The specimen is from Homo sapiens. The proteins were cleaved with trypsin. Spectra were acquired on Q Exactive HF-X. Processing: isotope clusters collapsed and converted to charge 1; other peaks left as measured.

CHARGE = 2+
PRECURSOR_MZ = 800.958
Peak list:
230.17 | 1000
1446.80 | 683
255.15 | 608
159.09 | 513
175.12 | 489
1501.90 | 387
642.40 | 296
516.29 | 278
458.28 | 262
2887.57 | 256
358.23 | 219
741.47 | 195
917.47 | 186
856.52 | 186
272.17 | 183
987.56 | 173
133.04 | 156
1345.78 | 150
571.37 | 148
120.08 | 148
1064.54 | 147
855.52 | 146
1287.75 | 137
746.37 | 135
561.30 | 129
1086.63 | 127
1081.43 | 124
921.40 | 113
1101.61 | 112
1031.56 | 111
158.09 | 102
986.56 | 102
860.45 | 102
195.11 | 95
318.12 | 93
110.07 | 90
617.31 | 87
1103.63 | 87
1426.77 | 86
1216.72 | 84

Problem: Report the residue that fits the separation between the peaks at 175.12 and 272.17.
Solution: Subtraction gives 97.05, which matches the residue mass of proline (P) (97.05).

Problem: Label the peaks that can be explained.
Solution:
y1+ +R 175.12
y2+ +P 272.17
y4+ +PF 516.29
y7+ +NMV 860.45
b1+ +(tmt)-K(succ) 458.28
b2+ +L 571.37
b3+ +A 642.40
b4+ +V 741.47
b5+ +N 855.52
b6+ +M 986.56
y1-NH3+ 158.09
y2-NH3+ 255.15
immonium F 120.08
whole tag 230.17

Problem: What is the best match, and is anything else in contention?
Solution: (tmt)-K(succ)LAVNMVPFPR
Confidence: good, 90%

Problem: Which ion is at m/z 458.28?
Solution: It is b1+ at m/z 458.28: the first residue (K), charge 1+.